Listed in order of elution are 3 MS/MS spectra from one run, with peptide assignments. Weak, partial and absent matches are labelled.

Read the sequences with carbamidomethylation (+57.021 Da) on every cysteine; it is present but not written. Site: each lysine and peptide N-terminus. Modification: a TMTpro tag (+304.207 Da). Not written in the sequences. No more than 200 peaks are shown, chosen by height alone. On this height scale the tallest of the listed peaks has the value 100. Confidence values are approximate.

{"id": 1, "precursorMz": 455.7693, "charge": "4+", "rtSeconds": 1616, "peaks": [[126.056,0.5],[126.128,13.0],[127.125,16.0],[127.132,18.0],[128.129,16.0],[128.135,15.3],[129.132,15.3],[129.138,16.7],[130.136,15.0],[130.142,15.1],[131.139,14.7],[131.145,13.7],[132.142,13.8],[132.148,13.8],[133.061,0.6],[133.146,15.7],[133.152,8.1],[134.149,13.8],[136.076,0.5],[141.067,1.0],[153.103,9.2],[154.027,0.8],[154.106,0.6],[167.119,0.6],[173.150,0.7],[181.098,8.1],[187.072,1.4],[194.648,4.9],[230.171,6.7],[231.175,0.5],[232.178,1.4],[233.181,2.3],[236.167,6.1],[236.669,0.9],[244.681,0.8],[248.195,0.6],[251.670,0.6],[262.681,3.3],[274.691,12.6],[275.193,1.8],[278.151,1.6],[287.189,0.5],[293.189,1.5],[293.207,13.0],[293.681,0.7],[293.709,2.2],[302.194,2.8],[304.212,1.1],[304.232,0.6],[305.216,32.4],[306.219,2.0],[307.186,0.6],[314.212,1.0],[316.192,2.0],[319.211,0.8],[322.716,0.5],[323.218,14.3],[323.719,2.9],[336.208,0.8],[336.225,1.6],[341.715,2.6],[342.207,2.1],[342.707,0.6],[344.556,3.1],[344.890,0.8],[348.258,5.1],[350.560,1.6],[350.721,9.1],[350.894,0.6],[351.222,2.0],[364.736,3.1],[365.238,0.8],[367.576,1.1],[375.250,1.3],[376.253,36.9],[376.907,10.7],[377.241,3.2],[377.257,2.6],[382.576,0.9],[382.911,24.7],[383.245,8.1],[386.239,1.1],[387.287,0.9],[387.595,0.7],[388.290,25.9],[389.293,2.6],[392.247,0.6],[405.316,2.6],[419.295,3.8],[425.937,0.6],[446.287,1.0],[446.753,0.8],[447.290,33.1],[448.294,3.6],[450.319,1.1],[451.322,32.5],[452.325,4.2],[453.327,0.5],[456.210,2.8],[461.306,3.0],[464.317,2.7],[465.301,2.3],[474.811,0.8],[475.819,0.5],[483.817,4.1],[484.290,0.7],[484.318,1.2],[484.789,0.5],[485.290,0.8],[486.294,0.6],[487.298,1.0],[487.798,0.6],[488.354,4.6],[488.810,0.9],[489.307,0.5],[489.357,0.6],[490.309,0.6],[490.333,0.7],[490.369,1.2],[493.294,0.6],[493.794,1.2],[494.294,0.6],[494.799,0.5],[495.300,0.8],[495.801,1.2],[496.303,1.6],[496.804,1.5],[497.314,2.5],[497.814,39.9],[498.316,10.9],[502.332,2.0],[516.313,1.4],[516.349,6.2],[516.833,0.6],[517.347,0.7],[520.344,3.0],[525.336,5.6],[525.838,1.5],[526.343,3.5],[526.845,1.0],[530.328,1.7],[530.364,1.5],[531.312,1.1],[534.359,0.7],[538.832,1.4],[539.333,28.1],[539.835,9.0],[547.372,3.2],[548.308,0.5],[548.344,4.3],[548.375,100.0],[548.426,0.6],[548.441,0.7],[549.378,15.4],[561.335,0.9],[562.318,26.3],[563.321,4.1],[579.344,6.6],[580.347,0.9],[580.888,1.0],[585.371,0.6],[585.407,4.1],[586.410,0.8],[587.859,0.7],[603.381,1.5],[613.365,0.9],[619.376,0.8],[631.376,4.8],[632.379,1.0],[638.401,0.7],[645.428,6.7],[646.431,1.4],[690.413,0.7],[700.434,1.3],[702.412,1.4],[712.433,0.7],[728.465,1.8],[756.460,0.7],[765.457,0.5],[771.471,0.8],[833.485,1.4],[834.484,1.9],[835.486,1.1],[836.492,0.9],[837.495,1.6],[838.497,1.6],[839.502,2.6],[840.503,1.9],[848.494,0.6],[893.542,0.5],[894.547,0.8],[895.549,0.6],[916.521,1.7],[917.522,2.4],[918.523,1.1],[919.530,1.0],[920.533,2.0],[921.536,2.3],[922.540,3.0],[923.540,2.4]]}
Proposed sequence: AAN[+0.9840]KT[+79.9663]PPK
ID confidence: strong
Precursor error: +3.0 ppm; Source protein: Tubulin polymerization-promoting protein (Tppp, Q7TQD2); Neutral mass: 1819.048 Da; Residues whose order the peaks leave open: none
Annotated peaks:
m/z 126.128: reporter
m/z 127.125: reporter
m/z 127.132: reporter
m/z 128.129: reporter
m/z 128.135: reporter
m/z 129.132: reporter
m/z 129.138: reporter
m/z 130.136: reporter
m/z 130.142: reporter
m/z 131.139: reporter
m/z 131.145: reporter
m/z 132.142: reporter
m/z 132.148: reporter
m/z 133.146: reporter
m/z 133.152: reporter
m/z 134.149: reporter
m/z 187.072: int AN[+0.9840]
m/z 274.691: y2++
m/z 275.193: y2++ 13C
m/z 305.216: intact tag
m/z 306.219: intact tag 13C
m/z 323.218: y3++
m/z 323.719: y3++ 13C
m/z 348.258: a1
m/z 364.736: y4-H3PO4++
m/z 365.238: y4-H3PO4++ 13C
m/z 376.253: b1
m/z 377.257: b1 13C
m/z 419.295: a2
m/z 447.290: b2
m/z 448.294: b2 13C
m/z 451.322: y1
m/z 452.325: y1 13C
m/z 453.327: y1 13C2
m/z 488.810: b4-H2O++
m/z 489.307: b4-H2O++ 13C
m/z 497.814: b4++
m/z 498.316: b4++ 13C
m/z 530.364: y2-H2O
m/z 539.333: b5-H3PO4++
m/z 539.835: b5-H3PO4++ 13C
m/z 548.375: y2
m/z 549.378: y2 13C
m/z 562.318: b3
m/z 563.321: b3 13C
m/z 580.888: y5-H3PO4++
m/z 587.859: b6-H3PO4++
m/z 619.376: int AN[+0.9840]K
m/z 638.401: y6-H3PO4++
m/z 645.428: y3
m/z 646.431: y3 13C
m/z 728.465: y4-H3PO4

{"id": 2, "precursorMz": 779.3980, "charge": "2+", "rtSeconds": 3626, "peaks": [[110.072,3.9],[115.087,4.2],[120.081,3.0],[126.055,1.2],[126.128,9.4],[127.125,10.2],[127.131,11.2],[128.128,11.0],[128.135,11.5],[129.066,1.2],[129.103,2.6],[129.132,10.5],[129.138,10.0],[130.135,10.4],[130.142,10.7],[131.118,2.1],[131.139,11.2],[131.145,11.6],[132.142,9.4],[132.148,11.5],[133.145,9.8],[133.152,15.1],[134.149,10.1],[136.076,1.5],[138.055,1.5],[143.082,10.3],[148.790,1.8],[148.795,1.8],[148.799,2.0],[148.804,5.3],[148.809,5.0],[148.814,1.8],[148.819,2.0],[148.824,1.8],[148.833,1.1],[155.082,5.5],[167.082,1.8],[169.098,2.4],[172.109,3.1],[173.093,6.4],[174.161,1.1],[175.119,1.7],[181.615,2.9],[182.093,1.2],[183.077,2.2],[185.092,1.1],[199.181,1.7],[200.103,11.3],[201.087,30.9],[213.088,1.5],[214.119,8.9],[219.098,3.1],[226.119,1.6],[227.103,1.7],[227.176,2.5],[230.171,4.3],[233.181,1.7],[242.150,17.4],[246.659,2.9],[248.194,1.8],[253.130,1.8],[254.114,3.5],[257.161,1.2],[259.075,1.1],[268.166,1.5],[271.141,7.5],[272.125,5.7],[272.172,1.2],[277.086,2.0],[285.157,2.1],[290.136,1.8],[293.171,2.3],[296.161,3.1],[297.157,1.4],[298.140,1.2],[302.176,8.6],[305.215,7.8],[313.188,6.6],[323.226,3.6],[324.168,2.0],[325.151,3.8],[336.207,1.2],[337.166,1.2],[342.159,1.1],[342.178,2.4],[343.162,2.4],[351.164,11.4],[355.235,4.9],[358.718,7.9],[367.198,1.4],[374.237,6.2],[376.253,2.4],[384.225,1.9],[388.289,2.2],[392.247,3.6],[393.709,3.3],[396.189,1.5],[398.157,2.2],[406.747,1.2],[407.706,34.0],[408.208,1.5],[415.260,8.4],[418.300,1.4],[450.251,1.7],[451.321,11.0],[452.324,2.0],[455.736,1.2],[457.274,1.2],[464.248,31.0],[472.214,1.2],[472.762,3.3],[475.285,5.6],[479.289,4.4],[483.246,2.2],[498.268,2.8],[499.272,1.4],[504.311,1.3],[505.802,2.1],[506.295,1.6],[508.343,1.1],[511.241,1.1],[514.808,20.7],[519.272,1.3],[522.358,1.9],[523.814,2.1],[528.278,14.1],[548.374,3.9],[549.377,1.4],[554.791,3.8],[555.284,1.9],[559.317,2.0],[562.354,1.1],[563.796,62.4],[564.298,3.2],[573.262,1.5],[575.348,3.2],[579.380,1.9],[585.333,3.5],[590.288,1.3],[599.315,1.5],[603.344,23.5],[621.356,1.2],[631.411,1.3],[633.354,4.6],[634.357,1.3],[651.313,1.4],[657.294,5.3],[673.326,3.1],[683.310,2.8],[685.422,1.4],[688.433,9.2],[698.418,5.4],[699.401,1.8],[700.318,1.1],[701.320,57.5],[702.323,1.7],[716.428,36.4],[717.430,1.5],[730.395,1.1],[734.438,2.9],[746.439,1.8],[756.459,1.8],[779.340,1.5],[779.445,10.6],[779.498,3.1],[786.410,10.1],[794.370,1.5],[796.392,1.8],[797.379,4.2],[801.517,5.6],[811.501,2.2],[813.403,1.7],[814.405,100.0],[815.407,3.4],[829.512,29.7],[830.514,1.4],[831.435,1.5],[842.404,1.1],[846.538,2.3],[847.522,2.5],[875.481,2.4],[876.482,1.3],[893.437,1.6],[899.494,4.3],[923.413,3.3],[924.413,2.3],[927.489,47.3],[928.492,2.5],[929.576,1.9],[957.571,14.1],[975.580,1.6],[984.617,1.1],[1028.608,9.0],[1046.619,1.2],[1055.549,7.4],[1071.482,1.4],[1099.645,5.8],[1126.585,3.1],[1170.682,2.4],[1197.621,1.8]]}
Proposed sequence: S[+79.9663]TQLLQAAAAEA
ID confidence: weak
Close rivals: ST[+79.9663]QLLQAAAAEA (weak)
The peaks do not settle the modification site.
Source protein: AP2-associated protein kinase 1 (Aak1, Q3UHJ0); Neutral mass: 1556.781 Da
Annotated peaks, taking the likeliest candidate:
m/z 115.087: int AA-CO
m/z 126.128: reporter
m/z 127.125: reporter
m/z 127.131: reporter
m/z 128.128: reporter
m/z 128.135: reporter
m/z 129.132: reporter
m/z 129.138: reporter
m/z 130.135: reporter
m/z 130.142: reporter
m/z 131.139: reporter
m/z 131.145: reporter
m/z 132.142: reporter
m/z 132.148: reporter
m/z 133.145: reporter
m/z 133.152: reporter
m/z 134.149: reporter
m/z 143.082: int AA
m/z 172.109: int QA-CO
m/z 199.181: int LL-CO
m/z 200.103: int QA
m/z 201.087: y2-H2O
m/z 214.119: int AAA
m/z 219.098: y2
m/z 227.176: int LL
m/z 242.150: int QL
m/z 271.141: int QAA
m/z 272.125: y3-H2O
m/z 285.157: int AAAA
m/z 290.136: y3
m/z 305.215: intact tag
m/z 313.188: int LQA
m/z 342.178: int QAAA
m/z 343.162: y4-H2O
m/z 355.235: int QLL
m/z 384.225: int LQAA
m/z 472.214: b1
m/z 475.285: b2-H3PO4
m/z 573.262: b2
m/z 603.344: b3-H3PO4
m/z 673.326: a3
m/z 683.310: b3-H2O
m/z 701.320: b3
m/z 702.323: b3 13C
m/z 716.428: b4-H3PO4
m/z 717.430: b4-H3PO4 13C
m/z 786.410: a4
m/z 796.392: b4-H2O
m/z 797.379: b4-NH3
m/z 814.405: b4
m/z 815.407: b4 13C
m/z 829.512: b5-H3PO4
m/z 830.514: b5-H3PO4 13C
m/z 899.494: a5
m/z 927.489: b5
m/z 928.492: b5 13C
m/z 957.571: b6-H3PO4
m/z 1028.608: b7-H3PO4
m/z 1055.549: b6
m/z 1099.645: b8-H3PO4
m/z 1126.585: b7
m/z 1170.682: b9-H3PO4
m/z 1197.621: b8

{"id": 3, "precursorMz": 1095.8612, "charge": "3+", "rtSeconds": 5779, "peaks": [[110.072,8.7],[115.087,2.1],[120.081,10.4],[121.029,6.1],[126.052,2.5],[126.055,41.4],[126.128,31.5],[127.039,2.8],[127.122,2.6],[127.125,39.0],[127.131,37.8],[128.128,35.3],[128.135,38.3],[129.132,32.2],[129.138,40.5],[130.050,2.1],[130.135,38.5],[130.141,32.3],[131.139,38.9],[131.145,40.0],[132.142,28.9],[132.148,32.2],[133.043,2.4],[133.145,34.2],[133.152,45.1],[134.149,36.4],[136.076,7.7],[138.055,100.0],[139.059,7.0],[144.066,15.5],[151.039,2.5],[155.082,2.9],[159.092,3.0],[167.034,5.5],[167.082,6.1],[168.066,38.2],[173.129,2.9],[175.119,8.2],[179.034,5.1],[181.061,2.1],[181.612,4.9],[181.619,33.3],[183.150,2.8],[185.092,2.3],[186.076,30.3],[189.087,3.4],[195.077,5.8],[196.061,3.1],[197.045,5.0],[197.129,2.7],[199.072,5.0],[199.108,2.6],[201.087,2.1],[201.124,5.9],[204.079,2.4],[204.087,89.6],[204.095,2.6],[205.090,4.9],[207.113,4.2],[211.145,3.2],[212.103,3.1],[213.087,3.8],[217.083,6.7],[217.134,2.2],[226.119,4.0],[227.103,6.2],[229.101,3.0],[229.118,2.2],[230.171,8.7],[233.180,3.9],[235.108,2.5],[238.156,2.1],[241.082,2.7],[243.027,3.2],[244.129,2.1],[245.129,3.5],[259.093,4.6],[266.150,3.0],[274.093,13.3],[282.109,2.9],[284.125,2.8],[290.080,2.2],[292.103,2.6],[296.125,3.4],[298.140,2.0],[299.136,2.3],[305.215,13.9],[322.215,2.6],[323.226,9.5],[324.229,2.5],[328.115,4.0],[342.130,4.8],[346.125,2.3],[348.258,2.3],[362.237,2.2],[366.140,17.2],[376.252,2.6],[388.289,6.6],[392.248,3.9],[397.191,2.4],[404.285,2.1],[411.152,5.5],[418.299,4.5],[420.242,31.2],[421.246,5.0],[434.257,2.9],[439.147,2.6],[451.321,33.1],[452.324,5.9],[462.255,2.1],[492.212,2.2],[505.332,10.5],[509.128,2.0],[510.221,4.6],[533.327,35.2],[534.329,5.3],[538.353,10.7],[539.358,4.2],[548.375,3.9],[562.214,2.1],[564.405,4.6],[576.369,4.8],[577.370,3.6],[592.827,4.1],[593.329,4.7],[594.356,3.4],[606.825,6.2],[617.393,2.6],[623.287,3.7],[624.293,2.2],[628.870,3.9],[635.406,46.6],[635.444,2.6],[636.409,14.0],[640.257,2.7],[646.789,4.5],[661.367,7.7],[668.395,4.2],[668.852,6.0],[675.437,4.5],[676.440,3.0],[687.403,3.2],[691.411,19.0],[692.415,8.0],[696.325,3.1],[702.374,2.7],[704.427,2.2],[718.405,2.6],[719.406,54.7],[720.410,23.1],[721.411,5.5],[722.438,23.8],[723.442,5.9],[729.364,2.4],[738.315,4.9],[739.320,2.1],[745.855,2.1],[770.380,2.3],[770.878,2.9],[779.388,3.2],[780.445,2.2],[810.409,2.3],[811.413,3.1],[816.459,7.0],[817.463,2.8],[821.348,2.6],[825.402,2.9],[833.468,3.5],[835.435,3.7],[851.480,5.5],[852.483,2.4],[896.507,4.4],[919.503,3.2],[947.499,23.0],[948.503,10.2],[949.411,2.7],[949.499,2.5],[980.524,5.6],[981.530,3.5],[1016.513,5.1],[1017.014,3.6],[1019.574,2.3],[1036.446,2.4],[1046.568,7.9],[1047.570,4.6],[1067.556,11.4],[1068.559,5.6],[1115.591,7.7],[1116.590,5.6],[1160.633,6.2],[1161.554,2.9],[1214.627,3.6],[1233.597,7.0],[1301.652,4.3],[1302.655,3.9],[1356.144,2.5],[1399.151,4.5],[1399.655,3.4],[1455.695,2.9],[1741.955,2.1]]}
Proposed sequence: DLWPMVS[+79.9663]PEDTQSLSFSEESPSK picked at isotope +1
ID confidence: very strong
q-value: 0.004; Source protein: Microtubule-associated protein 1A (Map1a, Q9QYR6); Neutral mass: 3284.562 Da (M+1 peak); Residues whose order the peaks leave open: S7-L14
Annotated peaks:
m/z 120.081: imm F
m/z 126.128: reporter
m/z 127.122: reporter
m/z 127.125: reporter
m/z 127.131: reporter
m/z 128.128: reporter
m/z 128.135: reporter
m/z 129.132: reporter
m/z 129.138: reporter
m/z 130.135: reporter
m/z 130.141: reporter
m/z 131.139: reporter
m/z 131.145: reporter
m/z 132.142: reporter
m/z 132.148: reporter
m/z 133.145: reporter
m/z 133.152: reporter
m/z 134.149: reporter
m/z 159.092: imm W
m/z 305.215: intact tag
m/z 328.115: int EDT-H2O
m/z 342.130: int PED
m/z 346.125: int EDT
m/z 392.248: a1
m/z 420.242: b1
m/z 421.246: b1 13C
m/z 451.321: y1
m/z 452.324: y1 13C
m/z 505.332: a2
m/z 509.128: int S[+79.9663]PED
m/z 533.327: b2
m/z 534.329: b2 13C
m/z 538.353: y2
m/z 539.358: y2 13C
m/z 617.393: y3-H2O
m/z 635.406: y3
m/z 636.409: y3 13C
m/z 691.411: a3
m/z 692.415: a3 13C
m/z 704.427: y4-H2O
m/z 719.406: b3
m/z 720.410: b3 13C
m/z 721.411: b3 13C2
m/z 722.438: y4
m/z 723.442: y4 13C
m/z 816.459: b4
m/z 817.463: b4 13C
m/z 833.468: y5-H2O
m/z 851.480: y5
m/z 852.483: y5 13C
m/z 919.503: a5
m/z 947.499: b5
m/z 948.503: b5 13C
m/z 949.499: b5 13C2
m/z 980.524: y6
m/z 981.530: y6 13C
m/z 1046.568: b6
m/z 1047.570: b6 13C
m/z 1067.556: y7
m/z 1068.559: y7 13C
m/z 1115.591: b7-H3PO4
m/z 1116.590: b7-H3PO4 13C
m/z 1214.627: y8
m/z 1301.652: y9
m/z 1302.655: y9 13C

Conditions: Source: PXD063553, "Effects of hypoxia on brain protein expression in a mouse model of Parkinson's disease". Organism(s): Mus musculus. Conditions of this sample: strain: C57BL/6J; material: substantia nigra; extract: phosphopeptide enrichment (Fe-NTA); method: TMTpro multiplex, Orbitrap LC-MS/MS; mixed conditions: alpha-synuclein monomer or preformed fibril injection, normoxia (21% oxygen) or hypoxia (11% oxygen). Proteins were proteolysed with trypsin. The technique used to fragment the peptides was HCD.